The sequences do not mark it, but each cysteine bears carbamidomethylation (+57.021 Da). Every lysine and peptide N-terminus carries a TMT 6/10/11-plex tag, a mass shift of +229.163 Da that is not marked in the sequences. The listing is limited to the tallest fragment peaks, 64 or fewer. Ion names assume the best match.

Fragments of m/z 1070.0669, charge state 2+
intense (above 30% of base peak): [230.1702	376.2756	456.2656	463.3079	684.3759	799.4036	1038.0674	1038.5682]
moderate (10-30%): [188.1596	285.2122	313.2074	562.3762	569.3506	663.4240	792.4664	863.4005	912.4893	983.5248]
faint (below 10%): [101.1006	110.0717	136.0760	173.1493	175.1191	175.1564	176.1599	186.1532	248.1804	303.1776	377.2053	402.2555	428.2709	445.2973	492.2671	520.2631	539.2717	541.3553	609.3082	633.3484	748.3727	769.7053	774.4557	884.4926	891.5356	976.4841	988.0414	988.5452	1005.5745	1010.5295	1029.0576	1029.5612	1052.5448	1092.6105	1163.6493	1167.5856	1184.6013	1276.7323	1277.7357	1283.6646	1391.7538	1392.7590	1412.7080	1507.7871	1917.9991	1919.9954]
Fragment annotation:
ion	m/z
y1 +K	376.2756
y2 +S	463.3079
y3 +V	562.3762
y4 +T	663.4240
y5 +E	792.4664
y6 +V	891.5356
y7 +N	1005.5745
y8 +S	1092.6105
y9 +A	1163.6493
y10 +L	1276.7323
y11 +D	1391.7538
b1 +M[Oxidation]	377.2053
b2 +E[Methyl]	520.2631
b3 +I	633.3484
b4 +D	748.3727
b5 +D	863.4005
b6 +L	976.4841
y2-H2O	445.2973
y5-H2O	774.4557
y7-NH3	988.5452
b2-CH4SO	456.2656
b3-CH4SO	569.3506
b4-CH4SO	684.3759
b5-CH4SO	799.4036
b6-CH4SO	912.4893
b7-CH4SO	983.5248
b9-CH4SO	1184.6013
b10-CH4SO	1283.6646
b11-CH4SO	1412.7080
a2	492.2671
parent-CH4SO(2+)	1038.0674
whole tag	230.1702
parent-CH4SO(2+)+i	1038.5682
y10+i	1277.7357
y11+i	1392.7590
Rank 1: M[Oxidation]E[Methyl]IDDLASNVETVSK
ID confidence: high
Chemical formula: C85[13C]8H157N19[15N]2O33S
Intensity explained: 80%
Bonds covered: 14 of 14
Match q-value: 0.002
Species: Mus musculus
Measured neutral mass: 2138.119 Da
Residues whose order the peaks leave open: none

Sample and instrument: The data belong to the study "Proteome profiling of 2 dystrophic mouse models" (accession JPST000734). The sample material stems from Mus musculus. Proteins were cut into peptides with trypsin. Fragment spectra were generated by HCD and measured on Q Exactive.